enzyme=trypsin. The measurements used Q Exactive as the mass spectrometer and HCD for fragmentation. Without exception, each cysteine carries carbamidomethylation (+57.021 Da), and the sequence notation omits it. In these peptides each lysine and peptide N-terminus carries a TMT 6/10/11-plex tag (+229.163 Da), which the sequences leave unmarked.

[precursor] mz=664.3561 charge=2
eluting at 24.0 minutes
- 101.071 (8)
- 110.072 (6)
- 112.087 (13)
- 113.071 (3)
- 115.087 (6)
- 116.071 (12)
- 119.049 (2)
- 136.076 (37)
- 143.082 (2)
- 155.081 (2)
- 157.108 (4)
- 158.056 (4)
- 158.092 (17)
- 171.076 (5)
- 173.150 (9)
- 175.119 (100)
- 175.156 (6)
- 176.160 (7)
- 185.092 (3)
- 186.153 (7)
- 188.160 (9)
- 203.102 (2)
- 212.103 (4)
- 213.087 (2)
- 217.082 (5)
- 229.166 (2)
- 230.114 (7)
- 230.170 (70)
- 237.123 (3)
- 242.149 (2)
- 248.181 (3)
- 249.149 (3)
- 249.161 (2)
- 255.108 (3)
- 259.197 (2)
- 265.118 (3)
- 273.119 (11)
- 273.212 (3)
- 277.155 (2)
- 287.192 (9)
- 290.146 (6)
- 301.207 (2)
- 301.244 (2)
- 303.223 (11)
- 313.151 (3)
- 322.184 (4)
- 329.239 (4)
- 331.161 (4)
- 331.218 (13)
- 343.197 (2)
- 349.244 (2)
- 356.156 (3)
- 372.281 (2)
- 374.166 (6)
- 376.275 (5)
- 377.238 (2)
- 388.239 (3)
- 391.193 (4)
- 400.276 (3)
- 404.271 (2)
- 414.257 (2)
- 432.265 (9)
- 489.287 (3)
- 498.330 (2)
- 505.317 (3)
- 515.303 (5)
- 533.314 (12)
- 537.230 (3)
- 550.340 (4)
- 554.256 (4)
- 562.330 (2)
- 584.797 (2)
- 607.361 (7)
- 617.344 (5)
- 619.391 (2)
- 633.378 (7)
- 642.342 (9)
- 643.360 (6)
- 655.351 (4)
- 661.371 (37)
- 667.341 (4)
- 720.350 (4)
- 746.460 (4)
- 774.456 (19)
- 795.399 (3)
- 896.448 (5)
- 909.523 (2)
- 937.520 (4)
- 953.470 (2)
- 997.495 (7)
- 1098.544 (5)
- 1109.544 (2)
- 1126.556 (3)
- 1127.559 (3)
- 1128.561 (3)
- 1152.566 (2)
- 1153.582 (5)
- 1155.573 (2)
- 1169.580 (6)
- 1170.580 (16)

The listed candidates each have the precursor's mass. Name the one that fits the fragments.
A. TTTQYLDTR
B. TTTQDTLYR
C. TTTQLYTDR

C, i.e. TTTQLYTDR.

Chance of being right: 99%
Marked peaks:
101.071: imm Q
112.087: imm R-NH3
136.076: imm Y
157.108: y1-H2O
158.092: y1-NH3
175.119: y1
185.092: internal TT-H2O
203.102: internal TT
212.103: internal TQ-H2O
217.082: internal TD
230.114: internal TQ
230.170: cleaved tag
237.123: internal YT-CO
242.149: internal QL
249.161: internal LY-CO
265.118: internal YT
273.119: y2-NH3
277.155: internal LY
290.146: y2
303.223: a1
313.151: internal TTQ-H2O
331.161: internal TTQ
331.218: b1
343.197: internal TQL
374.166: y3-NH3
391.193: y3
404.271: a2
414.257: b2-H2O
432.265: b2
505.317: a3
515.303: b3-H2O
533.314: b3
537.230: y4-NH3
554.256: y4
633.378: a4
643.360: b4-H2O
655.351: prec-H2O++
661.371: b4
667.341: y5
746.460: a5
774.456: b5
795.399: y6
896.448: y7
909.523: a6
937.520: b6
997.495: y8